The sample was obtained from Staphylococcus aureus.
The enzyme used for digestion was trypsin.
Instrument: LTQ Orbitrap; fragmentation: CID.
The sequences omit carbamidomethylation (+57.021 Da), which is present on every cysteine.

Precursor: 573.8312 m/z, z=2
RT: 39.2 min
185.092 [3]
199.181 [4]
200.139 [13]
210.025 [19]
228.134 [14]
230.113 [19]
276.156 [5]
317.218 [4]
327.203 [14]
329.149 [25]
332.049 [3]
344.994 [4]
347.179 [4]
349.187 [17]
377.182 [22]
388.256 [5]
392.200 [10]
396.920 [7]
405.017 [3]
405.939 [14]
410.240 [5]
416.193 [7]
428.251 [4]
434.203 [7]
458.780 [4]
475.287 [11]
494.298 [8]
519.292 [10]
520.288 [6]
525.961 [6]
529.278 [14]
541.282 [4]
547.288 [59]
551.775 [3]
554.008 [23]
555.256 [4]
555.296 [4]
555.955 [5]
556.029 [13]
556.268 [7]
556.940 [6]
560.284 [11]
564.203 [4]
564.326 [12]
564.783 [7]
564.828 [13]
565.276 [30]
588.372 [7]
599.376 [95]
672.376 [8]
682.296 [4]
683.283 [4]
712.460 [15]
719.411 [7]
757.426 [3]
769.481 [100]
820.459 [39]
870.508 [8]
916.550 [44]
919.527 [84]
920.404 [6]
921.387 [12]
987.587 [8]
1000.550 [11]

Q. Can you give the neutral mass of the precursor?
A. The m/z less the proton mass (1.00728), all multiplied by 2, is 1145.648 Da.

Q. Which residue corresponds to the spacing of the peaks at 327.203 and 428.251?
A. Between the peaks lies a gap of 101.048, matching threonine (T), for which the residue mass is 101.048.

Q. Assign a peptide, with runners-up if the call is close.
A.
#1 NIVTMLSAGIK, 99%

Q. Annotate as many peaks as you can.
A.
317.218 y3
388.256 y4
475.287 y5
588.372 y6
719.411 y7
820.459 y8
919.527 y9
228.134 b2
327.203 b3
428.251 b4
672.376 b6
1000.550 b10
410.240 b4-H2O
541.282 b5-H2O
200.139 a2
564.828 p-H2O^2
Apparently also in the isolation window: TGAFGIPLIEK, charge 2, m/z 573.33; its peaks: b3 230.113, y2 276.156, b4 377.182, b5 434.203, b6 547.288, y5 599.376, y6 712.460, b8 757.426, y7 769.481, b9 870.508, y8 916.550, y9 987.587